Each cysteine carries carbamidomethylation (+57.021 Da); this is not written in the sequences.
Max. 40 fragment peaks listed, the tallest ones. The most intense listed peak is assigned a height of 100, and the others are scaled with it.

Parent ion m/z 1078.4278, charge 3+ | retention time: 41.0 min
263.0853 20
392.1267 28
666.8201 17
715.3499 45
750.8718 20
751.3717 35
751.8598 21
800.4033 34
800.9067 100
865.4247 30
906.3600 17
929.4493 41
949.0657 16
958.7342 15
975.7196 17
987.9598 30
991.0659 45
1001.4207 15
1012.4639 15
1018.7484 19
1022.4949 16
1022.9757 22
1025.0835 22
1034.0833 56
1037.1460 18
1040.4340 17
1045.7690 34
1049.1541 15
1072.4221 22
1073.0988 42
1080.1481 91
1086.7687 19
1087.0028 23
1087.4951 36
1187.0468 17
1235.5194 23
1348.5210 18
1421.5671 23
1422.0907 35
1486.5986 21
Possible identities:
  CGSGPVHISGQHLVAVEEDAES[+79.9663]EDEEEED	90%
PTMs: phosphorylation on S22
Chemical formula: C127H194N35O60PS
Calculated monoisotopic mass: 3232.2664 Da
Mass error: -1.5 ppm
Matched intensity: 36%
Bonds covered: 9 of 28
From protein: Nucleophosmin (NPM1, P06748)
Location: 104-132
Peptide ends: one end was not made by the enzyme
Assigned peaks: 715.3499 -> b14^2; 929.4493 -> b18^2; 1087.4951 -> b21^2 isotope; 751.3717 -> b15^2 isotope; 1045.7690 -> precursor-98^3; 800.4033 -> b16^2; 392.1267 -> y3; 1421.5671 -> b26^2; 1087.0028 -> b21^2; 1072.4221 -> precursor-18^3; 1025.0835 -> y28^3; 750.8718 -> b15^2; 263.0853 -> y2; 1348.5210 -> b25-17^2; 1022.4949 -> b20^2

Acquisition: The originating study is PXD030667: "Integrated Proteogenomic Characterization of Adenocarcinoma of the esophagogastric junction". The sample was taken from Homo sapiens. Cleavage enzyme: trypsin. MS/MS acquired on autoflex.